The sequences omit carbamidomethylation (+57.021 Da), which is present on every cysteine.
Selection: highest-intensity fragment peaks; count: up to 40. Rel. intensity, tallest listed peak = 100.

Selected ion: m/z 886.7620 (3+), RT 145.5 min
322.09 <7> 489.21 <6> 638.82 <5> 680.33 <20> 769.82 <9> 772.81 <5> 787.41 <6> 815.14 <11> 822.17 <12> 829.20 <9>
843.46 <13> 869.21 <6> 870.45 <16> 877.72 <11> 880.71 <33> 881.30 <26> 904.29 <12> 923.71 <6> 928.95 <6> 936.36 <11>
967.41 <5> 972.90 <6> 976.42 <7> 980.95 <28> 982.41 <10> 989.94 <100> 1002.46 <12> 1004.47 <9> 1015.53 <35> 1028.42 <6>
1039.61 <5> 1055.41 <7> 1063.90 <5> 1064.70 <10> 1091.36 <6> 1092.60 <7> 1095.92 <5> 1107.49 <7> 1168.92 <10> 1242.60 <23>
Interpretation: IVTMSPSATNPDLTQSGDYPNFFR (very likely)
Molecular formula: C117H176N30O39S
Calculated monoisotopic mass: 2657.2432 Da
Error: +7.9 ppm
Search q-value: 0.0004
Protein's organism: Desulfococcus multivorans
Precursor neutral mass: 2657.264 Da
Residues the ladder does not order: I1-M4, P6-A8, T9-N10, P11-S16, G17-D18, P20-F22
Assignments: 322.09 -> y2, 680.33 -> y5, 843.46 -> y6, 829.20 -> y14²⁺, 936.36 -> y16²⁺, 1063.90 -> y19²⁺, 1107.49 -> y20²⁺, 787.41 -> b8, 1002.46 -> b10, 822.17 -> b16²⁺, 989.94 -> b19²⁺, 1168.92 -> b22²⁺, 1242.60 -> b23²⁺, 870.45 -> b9-H2O, 769.82 -> b15-H2O²⁺, 980.95 -> b19-H2O²⁺, 1015.53 -> y8 or y18²⁺, 880.71 -> prec-H2O³⁺

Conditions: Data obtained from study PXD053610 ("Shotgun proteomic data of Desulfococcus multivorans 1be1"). The sample originates from Desulfococcus multivorans DSM 2059. Digestion protease: trypsin. Run on Bruker Daltonics amaZon series. Fragments were measured at unit resolution, so match them within 0.5 m/z.